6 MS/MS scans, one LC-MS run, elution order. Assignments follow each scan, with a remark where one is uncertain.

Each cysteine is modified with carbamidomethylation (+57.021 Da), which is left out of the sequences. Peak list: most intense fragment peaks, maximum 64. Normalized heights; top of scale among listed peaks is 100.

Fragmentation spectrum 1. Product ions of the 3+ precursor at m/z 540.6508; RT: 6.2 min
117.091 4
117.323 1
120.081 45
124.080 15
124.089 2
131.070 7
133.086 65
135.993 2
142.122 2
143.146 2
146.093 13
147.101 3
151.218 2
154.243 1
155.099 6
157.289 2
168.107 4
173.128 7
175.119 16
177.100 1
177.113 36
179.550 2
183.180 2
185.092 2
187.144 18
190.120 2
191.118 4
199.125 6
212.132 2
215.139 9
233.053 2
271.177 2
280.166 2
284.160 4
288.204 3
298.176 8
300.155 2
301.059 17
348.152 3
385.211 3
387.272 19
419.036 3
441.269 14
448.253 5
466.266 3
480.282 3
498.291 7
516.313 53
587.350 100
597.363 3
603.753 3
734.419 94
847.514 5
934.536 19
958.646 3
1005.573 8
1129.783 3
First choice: ITTLSVASLFAEVIR (prob. 99%)
Chemical formula: C74H126N18O22
Assignments: imm(F) 120.081; y1 175.119; a2 187.144; b2 215.139; y2-NH3 271.177; y2 288.204; b3-H2O 298.176; internal-AEV 300.155; y3 387.272; b5-H2O 498.291; y4 516.313; y5 587.350; b6-H2O 597.363; y6 734.419; y8 934.536; y9 1005.573

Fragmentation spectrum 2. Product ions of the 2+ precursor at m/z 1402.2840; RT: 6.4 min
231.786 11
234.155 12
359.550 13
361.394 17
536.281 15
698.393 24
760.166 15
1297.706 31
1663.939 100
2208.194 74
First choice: GVGVVIAPWNFPVGISVGTIAAPLAAGNR (prob. 60%); other (prob. 40%)
Assignments: y7 698.393; y14 1297.706; y18 1663.939; y22 2208.194

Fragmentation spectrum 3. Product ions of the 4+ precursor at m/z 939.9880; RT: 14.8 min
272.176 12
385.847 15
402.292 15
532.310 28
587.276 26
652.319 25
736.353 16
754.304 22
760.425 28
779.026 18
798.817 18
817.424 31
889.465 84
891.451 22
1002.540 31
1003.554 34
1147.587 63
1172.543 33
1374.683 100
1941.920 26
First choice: EMRPIFSQNSIALELSPLEVQDIDTLEDLELAK (prob. 60%); other (prob. 40%)
Assignments: b10-NH3 2+ 587.276; b11 2+ 652.319; y7 817.424; b10-H2O 1172.543; b12 1374.683

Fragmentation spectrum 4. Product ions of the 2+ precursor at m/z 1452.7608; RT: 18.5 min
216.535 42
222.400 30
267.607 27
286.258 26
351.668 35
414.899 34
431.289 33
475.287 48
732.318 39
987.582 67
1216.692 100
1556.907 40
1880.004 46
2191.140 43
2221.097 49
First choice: TTTSVIDTTNDAQNLLTQAQTIVNTLK (prob. 60%); other (prob. 40%)
Assignments: y4 475.287; y9 987.582; y11 1216.692; y14 1556.907

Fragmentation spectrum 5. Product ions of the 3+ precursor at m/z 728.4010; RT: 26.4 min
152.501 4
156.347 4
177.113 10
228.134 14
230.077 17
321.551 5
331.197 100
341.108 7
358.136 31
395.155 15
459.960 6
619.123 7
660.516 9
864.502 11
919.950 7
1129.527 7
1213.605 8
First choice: DNQVLFQFLHLGVDLIPSK (prob. 60%); other (prob. 40%)
Assignments: internal-QV 228.134; b2 230.077; y3 331.197; b3-NH3 341.108; b3 358.136

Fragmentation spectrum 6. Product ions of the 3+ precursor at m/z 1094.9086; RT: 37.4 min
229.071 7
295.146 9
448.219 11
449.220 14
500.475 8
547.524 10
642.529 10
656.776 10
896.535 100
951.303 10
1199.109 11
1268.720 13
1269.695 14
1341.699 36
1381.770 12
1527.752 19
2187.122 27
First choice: FFTNDSVLENIPTFYLIDTGVPHLVGFVK (prob. 60%); other (prob. 40%)
Assignments: b2 295.146; y8 896.535; y12 1268.720; y13 1381.770

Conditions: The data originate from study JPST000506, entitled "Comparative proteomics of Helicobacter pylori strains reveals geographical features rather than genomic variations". The study profiles the whole proteomes of 7 Helicobacter pylori strains by LC-MS/MS. It searches the data against a non-redundant tryptic peptide database built from 52 sequenced H. pylori genomes, so that strains without a sequenced genome can also be analysed. Strains are clustered by proteome profile and compared with genome-based clustering, and phosphorylation sites are identified. Sample details: organism: Helicobacter pylori. The protease used was trypsin.